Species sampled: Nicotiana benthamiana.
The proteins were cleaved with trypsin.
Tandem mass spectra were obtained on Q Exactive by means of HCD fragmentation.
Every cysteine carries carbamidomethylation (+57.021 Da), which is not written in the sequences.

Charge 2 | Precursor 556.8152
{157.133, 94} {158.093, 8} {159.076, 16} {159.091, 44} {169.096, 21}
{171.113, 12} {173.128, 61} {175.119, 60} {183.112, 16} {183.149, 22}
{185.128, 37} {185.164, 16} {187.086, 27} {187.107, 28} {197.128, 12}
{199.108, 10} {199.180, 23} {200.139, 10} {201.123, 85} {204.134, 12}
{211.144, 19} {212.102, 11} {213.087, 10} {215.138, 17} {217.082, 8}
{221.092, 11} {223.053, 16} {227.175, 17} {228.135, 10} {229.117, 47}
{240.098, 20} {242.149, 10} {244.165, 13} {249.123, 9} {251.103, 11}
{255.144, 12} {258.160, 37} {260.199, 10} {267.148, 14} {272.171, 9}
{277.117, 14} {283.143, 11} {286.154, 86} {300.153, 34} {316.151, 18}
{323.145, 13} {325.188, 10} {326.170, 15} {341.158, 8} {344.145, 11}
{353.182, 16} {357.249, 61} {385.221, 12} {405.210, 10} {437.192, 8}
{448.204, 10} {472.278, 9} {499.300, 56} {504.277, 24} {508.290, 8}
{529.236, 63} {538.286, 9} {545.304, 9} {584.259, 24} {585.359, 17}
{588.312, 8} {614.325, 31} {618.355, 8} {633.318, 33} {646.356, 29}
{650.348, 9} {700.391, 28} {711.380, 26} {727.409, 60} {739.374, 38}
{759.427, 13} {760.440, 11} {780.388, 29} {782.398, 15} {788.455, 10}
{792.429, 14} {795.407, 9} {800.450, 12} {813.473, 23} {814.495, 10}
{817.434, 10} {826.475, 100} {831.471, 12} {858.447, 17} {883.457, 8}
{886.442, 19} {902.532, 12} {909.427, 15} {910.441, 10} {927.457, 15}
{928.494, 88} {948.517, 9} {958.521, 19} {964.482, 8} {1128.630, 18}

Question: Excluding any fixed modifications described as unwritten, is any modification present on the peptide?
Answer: None.

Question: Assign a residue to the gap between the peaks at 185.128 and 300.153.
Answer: Gap of 115.025 observed, consistent with residue mass 115.027 for aspartate (D).

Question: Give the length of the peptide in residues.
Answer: Peptide length = 10 residues.

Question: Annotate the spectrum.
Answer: y2 +IK at 260.199, y3 +P at 357.249, y4 +D at 472.278, y5 +L at 585.359, y6 +D at 700.391, y7 +L at 813.473, y8 +D at 928.494, b2 +AL at 185.128, b3 +D at 300.153, b9-H2O at 948.517, a2 at 157.133

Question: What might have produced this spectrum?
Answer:
1) ALDLDLDPIK (0.99)
Another precursor seems to contribute: REDAGPLFFEVTER, charge 3, m/z 555.95; its peaks: y1 at 175.119, y3 at 405.210, y4 at 504.277, b5 at 529.236, y5 at 633.318, b7 at 739.374, y6 at 780.388, b8 at 886.442, y7 at 927.457